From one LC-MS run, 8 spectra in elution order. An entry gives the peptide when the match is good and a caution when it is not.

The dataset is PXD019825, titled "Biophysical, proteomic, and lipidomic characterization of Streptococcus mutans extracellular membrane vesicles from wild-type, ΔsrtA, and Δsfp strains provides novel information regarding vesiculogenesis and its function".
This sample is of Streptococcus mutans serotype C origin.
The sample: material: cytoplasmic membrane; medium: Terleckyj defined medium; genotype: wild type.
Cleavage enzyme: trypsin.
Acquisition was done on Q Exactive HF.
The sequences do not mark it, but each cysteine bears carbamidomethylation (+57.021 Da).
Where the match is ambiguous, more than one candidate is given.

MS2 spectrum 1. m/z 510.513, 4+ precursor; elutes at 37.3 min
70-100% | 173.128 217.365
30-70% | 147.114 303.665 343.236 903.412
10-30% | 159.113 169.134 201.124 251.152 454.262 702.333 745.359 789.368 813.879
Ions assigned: 147.11 -> y1, 343.24 -> y3, 702.33 -> y6, 789.37 -> y7, 903.41 -> y8, 745.36 -> y13 2+, 159.11 -> a2, 173.13 -> int(SI-CO), 201.12 -> int(SI), 251.15 -> int(IH)
Matches:
#1 VSIIHTDEKINSDDEPVK 90%
Molecular formula: C87H143N23O33
Matched intensity: 63%
Bonds covered: 6 of 17
Observed mass: 2038.023 Da

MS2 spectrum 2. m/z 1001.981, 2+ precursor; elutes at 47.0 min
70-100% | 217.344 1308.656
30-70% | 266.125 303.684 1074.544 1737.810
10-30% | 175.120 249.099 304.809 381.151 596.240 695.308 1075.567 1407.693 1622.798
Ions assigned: 175.12 -> y1, 1074.54 -> y10, 1308.66 -> y12, 1622.80 -> y15, 1737.81 -> y16, 266.13 -> b2, 381.15 -> b3, 596.24 -> b5, 695.31 -> b6, 249.10 -> b2-NH3
Matches:
#1 HQDTNVSFGTNQAVLTDR 90%
Molecular formula: C83H131N27O31
Matched intensity: 66%
Bonds covered: 6 of 17
Observed mass: 2001.947 Da

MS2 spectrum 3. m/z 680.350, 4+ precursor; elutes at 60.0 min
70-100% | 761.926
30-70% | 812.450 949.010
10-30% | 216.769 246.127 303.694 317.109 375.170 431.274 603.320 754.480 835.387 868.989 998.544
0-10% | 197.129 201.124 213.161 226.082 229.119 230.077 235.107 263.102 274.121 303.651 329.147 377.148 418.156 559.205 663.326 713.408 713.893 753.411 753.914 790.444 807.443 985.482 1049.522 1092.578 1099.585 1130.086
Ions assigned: 431.27 -> y3, 603.32 -> y5, 1099.59 -> y11, 713.41 -> y14 2+, 761.93 -> y15 2+, 812.45 -> y16 2+, 868.99 -> y17 2+, 949.01 -> y18 2+, 998.54 -> y19 2+, 753.41 -> y15-NH3 2+, 329.15 -> b4-H2O, 559.21 -> b6-NH3, 1049.52 -> b21-H2O 2+, 230.08 -> int(ND), 235.11 -> int(DF-CO), 246.13 -> int(CL-CO), 263.10 -> int(DF), 274.12 -> int(CL), 317.11 -> int(SND), 375.17 -> int(CLT), 377.15 -> int(NDF), 418.16 -> int(TSND), 753.91 -> y15-NH3 2+ isotope
Matches:
#1 SATSNDFVCLTPGIRPAGSAIGDQKR 90%
Molecular formula: C114H188N36O39S
Matched intensity: 75%
Bonds covered: 9 of 25
Observed mass: 2717.371 Da

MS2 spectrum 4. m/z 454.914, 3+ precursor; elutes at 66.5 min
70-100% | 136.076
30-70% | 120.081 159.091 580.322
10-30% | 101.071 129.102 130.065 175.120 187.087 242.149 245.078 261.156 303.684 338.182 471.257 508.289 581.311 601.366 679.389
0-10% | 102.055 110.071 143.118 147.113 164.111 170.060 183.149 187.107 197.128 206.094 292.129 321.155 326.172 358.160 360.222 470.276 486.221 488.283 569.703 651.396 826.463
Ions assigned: 147.11 -> y1, 261.16 -> y2, 360.22 -> y3, 488.28 -> y4, 601.37 -> y5, 242.15 -> b2, 486.22 -> b4, 129.10 -> y1-H2O, 471.26 -> y4-NH3, 101.07 -> a1, 358.16 -> int(LDE), 102.06 -> imm E, 136.08 -> imm Y
Matches:
#1 QLDELYLQVNK 99%
Molecular formula: C61H99N15O20
Matched intensity: 42%
Bonds covered: 7 of 10
Observed mass: 1361.720 Da

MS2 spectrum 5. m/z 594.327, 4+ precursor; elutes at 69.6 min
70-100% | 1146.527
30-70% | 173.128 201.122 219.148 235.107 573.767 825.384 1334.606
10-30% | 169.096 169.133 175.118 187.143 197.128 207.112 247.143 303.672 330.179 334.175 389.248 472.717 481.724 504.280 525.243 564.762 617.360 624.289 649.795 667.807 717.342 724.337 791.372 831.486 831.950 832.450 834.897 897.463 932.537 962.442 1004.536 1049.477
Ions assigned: 175.12 -> y1, 389.25 -> y3, 504.28 -> y4, 617.36 -> y5, 831.49 -> y7, 932.54 -> y8, 831.95 -> y15 2+, 897.46 -> y16 2+, 1004.54 -> y18 2+, 169.10 -> b2, 832.45 -> y15 2+ isotope
Matches:
#1 APVVTIMGHVDHGKTTLLDTLR 90%
Molecular formula: C104H176N30O31S
Matched intensity: 18%
Bonds covered: 10 of 21
Observed mass: 2373.279 Da
Further peaks fit a co-eluting peptide: ISFVSTPSHTSFWER (3+, m/z 594.29): 201.12 -> b2, 724.34 -> y5, 825.38 -> y6, 962.44 -> y7, 1049.48 -> y8, 1146.53 -> y9, 1334.61 -> y11

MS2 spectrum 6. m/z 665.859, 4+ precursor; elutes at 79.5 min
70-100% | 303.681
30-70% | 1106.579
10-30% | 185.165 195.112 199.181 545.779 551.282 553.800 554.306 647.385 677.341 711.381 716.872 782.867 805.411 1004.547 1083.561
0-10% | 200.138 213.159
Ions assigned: 1106.58 -> y9, 553.80 -> y9 2+, 213.16 -> b2, 711.38 -> b6, 1004.55 -> b9, 647.39 -> b6-CH4SO, 185.17 -> a2, 551.28 -> int(PPAGID), 554.31 -> y9 2+ isotope
Matches:
#1 LVLTHM[+15.9949]PPVPPAGIDPDNHLEILR 60%
#2 anything else 40%
Observed mass: 2659.407 Da

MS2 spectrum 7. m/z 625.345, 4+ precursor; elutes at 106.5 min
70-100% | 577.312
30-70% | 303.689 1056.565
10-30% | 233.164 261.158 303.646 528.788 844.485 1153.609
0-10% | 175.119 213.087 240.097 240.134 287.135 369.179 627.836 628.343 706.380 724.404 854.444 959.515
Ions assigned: 175.12 -> y1, 844.49 -> y7, 959.52 -> y8, 1056.57 -> y9, 528.79 -> y9 2+, 1153.61 -> y10, 577.31 -> y10 2+, 627.84 -> y11 2+, 724.40 -> b7, 240.13 -> b2-NH3, 706.38 -> b7-H2O, 854.44 -> b8-NH3, 213.09 -> int(PD), 233.16 -> int(FI-CO), 261.16 -> int(FI), 628.34 -> y11 2+ isotope
Matches:
#1 QKVPDGVFIFLTPPDLAELKDR 90%
Molecular formula: C116H184N28O33
Matched intensity: 84%
Bonds covered: 7 of 21
Observed mass: 2497.351 Da

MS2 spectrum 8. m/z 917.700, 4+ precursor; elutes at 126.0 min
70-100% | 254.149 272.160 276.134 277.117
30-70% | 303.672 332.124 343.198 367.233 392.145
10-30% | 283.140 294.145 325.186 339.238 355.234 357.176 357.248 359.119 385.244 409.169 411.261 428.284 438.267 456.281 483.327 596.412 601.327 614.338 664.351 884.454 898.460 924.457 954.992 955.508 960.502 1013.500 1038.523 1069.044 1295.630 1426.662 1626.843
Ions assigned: 294.15 -> y2, 409.17 -> y3, 272.16 -> b3, 385.24 -> b4, 456.28 -> b5, 276.13 -> y2-H2O, 277.12 -> y2-NH3, 392.15 -> y3-NH3, 254.15 -> b3-H2O, 367.23 -> b4-H2O, 438.27 -> b5-H2O, 357.25 -> a4, 428.28 -> a5, 283.14 -> int(PAN), 343.20 -> int(ASLA), 355.23 -> int(QLL), 357.18 -> int(IDQ), 359.12 -> int(DDQ), 483.33 -> int(KQLL), 664.35 -> int(PANPRQ)
Matches:
#1 LASLAYDDQCTPANPRQPYIEEMKQLLIDQF 60%
#2 anything else 40%
Observed mass: 3666.771 Da